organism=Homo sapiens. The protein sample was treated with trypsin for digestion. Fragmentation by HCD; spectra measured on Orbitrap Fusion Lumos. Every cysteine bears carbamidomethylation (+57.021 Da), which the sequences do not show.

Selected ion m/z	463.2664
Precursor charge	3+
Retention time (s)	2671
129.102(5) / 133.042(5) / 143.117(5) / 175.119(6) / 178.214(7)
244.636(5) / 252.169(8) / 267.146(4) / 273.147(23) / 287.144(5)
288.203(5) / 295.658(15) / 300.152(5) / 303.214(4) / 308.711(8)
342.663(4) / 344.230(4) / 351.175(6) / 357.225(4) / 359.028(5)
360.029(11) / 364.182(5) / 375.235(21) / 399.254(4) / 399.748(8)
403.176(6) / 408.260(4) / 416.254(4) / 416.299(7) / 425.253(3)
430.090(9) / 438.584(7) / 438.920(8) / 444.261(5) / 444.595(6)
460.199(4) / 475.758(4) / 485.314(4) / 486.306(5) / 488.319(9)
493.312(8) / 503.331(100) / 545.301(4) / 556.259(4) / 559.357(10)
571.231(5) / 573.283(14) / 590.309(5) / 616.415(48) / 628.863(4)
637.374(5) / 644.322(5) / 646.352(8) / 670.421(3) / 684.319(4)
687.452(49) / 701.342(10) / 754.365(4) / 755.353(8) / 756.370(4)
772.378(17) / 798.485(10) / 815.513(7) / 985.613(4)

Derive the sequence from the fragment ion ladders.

Taking the precursor at m/z 463.2664 with its charge of 3+, we get a neutral mass of 1386.777 Da.

y series from the C-terminal end, starting value H2O + H+ (19.018):
y2 303.214: +284.196 = a gap (could be K + R, in either order)
y3 416.299: +113.085 = L/I
y4 503.331: +87.032 = S
y5 616.415: +113.084 = L/I
y6 687.452: +71.037 = A
y7 815.513: +128.061 = Q
y9 985.613: +170.100 = a gap (could be A + V, or G + L/I, in either order)
From the last y ion to the whole peptide (MH+): 402.17 = an unresolved gap

b series | from N-terminus | start H+ (1.007):
b? 403.176: +402.169 = an unresolved gap
b? 460.199: +57.023 = G
b? 573.283: +113.084 = L/I
b? 701.342: +128.059 = Q
b? 772.378: +71.036 = A

Combined: [402.169]GLQALSL[284.196]. These steps give only the mass of each gap. L = Leu or Ile.

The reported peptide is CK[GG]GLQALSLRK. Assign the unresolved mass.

Gap 402.169 -> C[Carbamidomethyl]K[GG] (402.169)
Gap 284.196 -> RK (284.196)
Peptide mass: 1386.777 Da (calculated).

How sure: confident, 99%
Annotated peaks: 303.214 -> y2 | 416.299 -> y3 | 503.331 -> y4 | 252.169 -> y4^2 | 616.415 -> y5 | 308.711 -> y5^2 | 687.452 -> y6 | 344.230 -> y6^2 | 815.513 -> y7 | 408.260 -> y7^2 | 985.613 -> y9 | 493.312 -> y9^2 | 403.176 -> b2 | 460.199 -> b3 | 573.283 -> b4 | 287.144 -> b4^2 | 701.342 -> b5 | 351.175 -> b5^2 | 772.378 -> b6 | 129.102 -> y1-H2O | 486.306 -> y4-NH3 | 670.421 -> y6-NH3 | 798.485 -> y7-NH3 | 399.254 -> y7-H2O^2 | 399.748 -> y7-NH3^2 | 556.259 -> b4-NH3 | 684.319 -> b5-NH3 | 342.663 -> b5-NH3^2 | 754.365 -> b6-H2O | 755.353 -> b6-NH3 | 133.042 -> a1 | 357.225 -> int. SLR